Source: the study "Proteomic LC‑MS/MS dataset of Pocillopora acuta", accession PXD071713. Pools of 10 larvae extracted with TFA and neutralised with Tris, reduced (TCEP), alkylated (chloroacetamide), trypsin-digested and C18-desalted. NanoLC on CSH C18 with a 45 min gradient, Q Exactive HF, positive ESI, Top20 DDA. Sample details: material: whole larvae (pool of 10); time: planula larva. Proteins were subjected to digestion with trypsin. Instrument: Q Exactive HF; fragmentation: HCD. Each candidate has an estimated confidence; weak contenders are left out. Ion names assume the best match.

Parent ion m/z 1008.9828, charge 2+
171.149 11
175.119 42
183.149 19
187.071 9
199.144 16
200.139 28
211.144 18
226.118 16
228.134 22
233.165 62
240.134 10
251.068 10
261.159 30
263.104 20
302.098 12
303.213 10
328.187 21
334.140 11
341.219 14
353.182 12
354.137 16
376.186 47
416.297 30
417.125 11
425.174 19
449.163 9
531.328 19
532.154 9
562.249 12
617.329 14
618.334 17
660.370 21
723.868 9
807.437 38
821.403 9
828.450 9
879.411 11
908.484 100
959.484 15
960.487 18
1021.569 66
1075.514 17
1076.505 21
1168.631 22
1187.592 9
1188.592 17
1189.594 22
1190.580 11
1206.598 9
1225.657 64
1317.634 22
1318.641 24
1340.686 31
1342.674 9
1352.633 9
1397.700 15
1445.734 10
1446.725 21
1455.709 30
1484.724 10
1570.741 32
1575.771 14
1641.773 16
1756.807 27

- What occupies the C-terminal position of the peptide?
  R = arginine.

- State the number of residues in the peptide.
  Its length is 17 residues.

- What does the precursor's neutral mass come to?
  By the relation M = (m/z − 1.00728) × 2, M is 2015.951 Da.

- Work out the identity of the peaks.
  y(1) = 175.119, y(2) = 303.213, y(3) = 416.297, y(4) = 531.328, y(5) = 660.370, y(6) = 807.437, y(7) = 908.484, y(8) = 1021.569, y(9) = 1168.631, y(10) = 1225.657, y(11) = 1340.686, y(12) = 1455.709, y(13) = 1570.741, y(14) = 1641.773, y(15) = 1756.807, b(2) = 261.159, b(3) = 376.186, b(5) = 562.249, a(2) = 233.165, internal DA = 187.071, internal FD = 263.104, internal DAD = 302.098, internal FDA = 334.140, internal DADD = 417.125, internal FDAD = 449.163

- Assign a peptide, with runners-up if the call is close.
  LFDADDDGFITFEDLKR
Conf.: firm
Another precursor seems to contribute: VVELEKEIDNLDAELER [z=2] - b(2) = 199.144, b(3) = 328.187, y(5) = 617.329, y(8) = 959.484, y(10) = 1187.592